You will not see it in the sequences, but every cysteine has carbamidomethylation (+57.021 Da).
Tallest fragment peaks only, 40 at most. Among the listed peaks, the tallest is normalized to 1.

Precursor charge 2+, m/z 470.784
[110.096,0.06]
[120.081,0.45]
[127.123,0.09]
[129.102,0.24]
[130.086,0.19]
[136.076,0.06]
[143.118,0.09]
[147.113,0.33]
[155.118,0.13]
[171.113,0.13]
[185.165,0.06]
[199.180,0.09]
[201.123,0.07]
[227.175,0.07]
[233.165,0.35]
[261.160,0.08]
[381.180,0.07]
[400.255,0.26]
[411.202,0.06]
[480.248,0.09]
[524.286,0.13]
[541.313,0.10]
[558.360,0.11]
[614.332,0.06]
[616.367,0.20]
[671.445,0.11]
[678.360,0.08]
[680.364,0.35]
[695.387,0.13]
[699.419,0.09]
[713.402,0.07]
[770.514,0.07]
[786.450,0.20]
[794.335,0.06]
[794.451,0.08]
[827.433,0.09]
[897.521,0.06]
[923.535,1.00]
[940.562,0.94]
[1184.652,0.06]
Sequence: [+26.0157]-KSWLPGVK
Probability: 45%
Runners-up: [+26.0157]-KSWIPGVK, probability 45%
Fragment annotation, assuming the first: y1 147.113, y4 400.255, y6 699.419, y7 786.450, b1 155.118, b4 541.313, b6 695.387, b7 794.451, y1-H2O 129.102, y1-NH3 130.086, b3-NH3 411.202, b4-NH3 524.286, b6-NH3 678.360, a1 127.123, precursor 940.562

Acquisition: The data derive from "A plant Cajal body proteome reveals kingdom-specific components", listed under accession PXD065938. Organism: Nicotiana benthamiana. The sample: material: leaf nuclear fractions and isolated Cajal bodies; extract: fluorescence-activated sorted nuclei and particles, crosslink reversed; method: label-free, Orbitrap Exploris 480, top20 HCD; pooled peak list. Proteins were subjected to digestion with trypsin. The software merged each recognised isotope cluster into one peak at charge 1.